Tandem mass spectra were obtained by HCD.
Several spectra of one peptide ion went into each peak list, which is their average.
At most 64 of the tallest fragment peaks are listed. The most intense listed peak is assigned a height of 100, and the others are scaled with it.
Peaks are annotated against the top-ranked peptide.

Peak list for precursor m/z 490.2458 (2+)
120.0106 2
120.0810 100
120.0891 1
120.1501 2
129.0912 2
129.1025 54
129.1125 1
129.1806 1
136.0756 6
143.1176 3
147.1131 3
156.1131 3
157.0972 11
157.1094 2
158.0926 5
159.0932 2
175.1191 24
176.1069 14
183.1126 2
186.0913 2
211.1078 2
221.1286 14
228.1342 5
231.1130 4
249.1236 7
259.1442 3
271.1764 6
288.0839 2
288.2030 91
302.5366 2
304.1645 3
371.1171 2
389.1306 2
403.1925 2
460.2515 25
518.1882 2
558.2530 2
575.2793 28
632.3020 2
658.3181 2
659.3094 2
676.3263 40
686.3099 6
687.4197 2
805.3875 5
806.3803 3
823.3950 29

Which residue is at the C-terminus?
R = arginine.

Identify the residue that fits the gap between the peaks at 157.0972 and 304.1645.
The residue matching the gap of 147.0673 is phenylalanine (F), residue mass 147.0684.

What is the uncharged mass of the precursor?
Subtract 1.00728 from the m/z and multiply the result by 2: 978.477 Da.

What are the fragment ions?
175.12	y1 +R
288.20	y2 +L
460.25	y4 +GD
575.28	y5 +D
676.33	y6 +T
823.40	y7 +F
157.10	b2 +GV
304.16	b3 +F
157.11	y1-H2O
158.09	y1-NH3
271.18	y2-NH3
558.25	y5-NH3
658.32	y6-H2O
403.19	y7-H2O++
129.10	a2
221.13	int. FT-CO
231.11	int. FT-H2O
249.12	int. FT
288.08	int. DGD
389.13	int. TDGD
120.08	imm(F)
129.11	imm(R)

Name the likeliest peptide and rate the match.
GVFTDGDLR
Certainty: firm

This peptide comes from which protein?
Arabinose 5-phosphate isomerase GutQ (gutQ, P17115), residues 244 to 252.